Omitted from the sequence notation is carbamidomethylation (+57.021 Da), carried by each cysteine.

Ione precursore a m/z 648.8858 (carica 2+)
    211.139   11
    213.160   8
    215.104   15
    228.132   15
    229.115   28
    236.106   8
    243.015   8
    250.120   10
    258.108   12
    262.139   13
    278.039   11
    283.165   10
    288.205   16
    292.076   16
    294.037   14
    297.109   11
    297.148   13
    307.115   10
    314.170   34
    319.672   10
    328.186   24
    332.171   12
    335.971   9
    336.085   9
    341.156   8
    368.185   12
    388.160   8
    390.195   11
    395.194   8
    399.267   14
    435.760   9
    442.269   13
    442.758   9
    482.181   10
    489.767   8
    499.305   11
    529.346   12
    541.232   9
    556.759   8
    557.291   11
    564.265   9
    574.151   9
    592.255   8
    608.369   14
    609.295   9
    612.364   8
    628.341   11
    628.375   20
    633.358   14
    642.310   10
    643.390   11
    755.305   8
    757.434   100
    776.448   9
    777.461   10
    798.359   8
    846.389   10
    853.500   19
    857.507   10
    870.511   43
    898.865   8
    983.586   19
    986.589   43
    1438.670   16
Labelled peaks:
215.104 b2
288.205 y2
314.170 b3
328.186 internal DVL
435.760 y8++
529.346 y5
643.390 y6
757.434 y7
853.500 y8-NH3
870.511 y8
983.586 y9
ID: VDVLINNAGILR
Posterior probability: 99%
Modifications: none
Precursor mass error: +0.7 ppm
Measured neutral mass: 1295.757 Da
Residues whose order the peaks leave open: V1-D2, A8-I10, L11-R12

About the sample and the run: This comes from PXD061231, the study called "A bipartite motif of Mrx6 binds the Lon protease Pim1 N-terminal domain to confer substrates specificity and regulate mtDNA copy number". Organism(s): Saccharomyces cerevisiae. Conditions of this sample: material: mitochondria. Digestion was done with trypsin. Run on impact II. Note that fragments of known charge are reported as if singly charged.